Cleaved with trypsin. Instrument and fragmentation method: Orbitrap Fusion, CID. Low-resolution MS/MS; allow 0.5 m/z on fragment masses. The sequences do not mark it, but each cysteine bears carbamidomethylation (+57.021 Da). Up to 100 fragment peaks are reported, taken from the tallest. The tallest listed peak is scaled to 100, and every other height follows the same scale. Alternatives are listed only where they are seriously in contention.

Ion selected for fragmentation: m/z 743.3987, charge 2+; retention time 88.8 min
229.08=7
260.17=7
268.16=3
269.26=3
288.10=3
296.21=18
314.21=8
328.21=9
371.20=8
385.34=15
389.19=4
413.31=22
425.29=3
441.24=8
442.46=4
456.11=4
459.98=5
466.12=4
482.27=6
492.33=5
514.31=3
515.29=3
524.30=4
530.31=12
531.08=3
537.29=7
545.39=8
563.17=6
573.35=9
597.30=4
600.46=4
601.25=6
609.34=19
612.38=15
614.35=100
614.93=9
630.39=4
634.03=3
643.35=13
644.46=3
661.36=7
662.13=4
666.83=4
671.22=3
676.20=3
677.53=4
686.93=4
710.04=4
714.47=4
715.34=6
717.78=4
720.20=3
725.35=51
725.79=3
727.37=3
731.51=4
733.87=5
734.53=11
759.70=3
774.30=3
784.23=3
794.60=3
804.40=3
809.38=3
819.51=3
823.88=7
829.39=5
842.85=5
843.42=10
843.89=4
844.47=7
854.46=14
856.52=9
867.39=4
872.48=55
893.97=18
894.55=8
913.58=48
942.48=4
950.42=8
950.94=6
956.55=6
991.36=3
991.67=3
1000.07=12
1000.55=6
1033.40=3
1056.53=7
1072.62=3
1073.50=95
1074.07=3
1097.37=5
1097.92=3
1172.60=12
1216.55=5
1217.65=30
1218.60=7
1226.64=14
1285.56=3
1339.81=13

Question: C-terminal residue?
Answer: K (lysine).

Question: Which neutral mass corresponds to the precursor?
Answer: By the relation M = (m/z − 1.00728) × 2, M is 1484.783 Da.

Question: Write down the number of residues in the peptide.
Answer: The peptide has 13 residues.

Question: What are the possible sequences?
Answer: {"LSLVCGLEPQEIK": 0.99}

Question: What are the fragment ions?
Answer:
m/z 260.17: y2
m/z 389.19: y3
m/z 614.35: y5
m/z 856.52: y7
m/z 913.58: y8
m/z 1073.50: y9
m/z 1172.60: y10
m/z 643.35: y11(2+)
m/z 686.93: y12(2+)
m/z 314.21: b3
m/z 413.31: b4
m/z 573.35: b5
m/z 630.39: b6
m/z 872.48: b8
m/z 1226.64: b11
m/z 1339.81: b12
m/z 371.20: y3-H2O
m/z 1056.53: y9-NH3
m/z 296.21: b3-H2O
m/z 612.38: b6-H2O
m/z 725.35: b7-H2O
m/z 854.46: b8-H2O
m/z 385.34: a4
m/z 545.39: a5
m/z 734.53: parent-H2O(2+)

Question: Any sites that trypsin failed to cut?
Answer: No.

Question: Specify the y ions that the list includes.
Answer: y2, y3, y5, y7, y8, y9, y10, y11 and y12.

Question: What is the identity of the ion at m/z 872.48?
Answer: Identity of m/z 872.48: b8 - the first 8 residues (LSLVCGLE), charge 1+.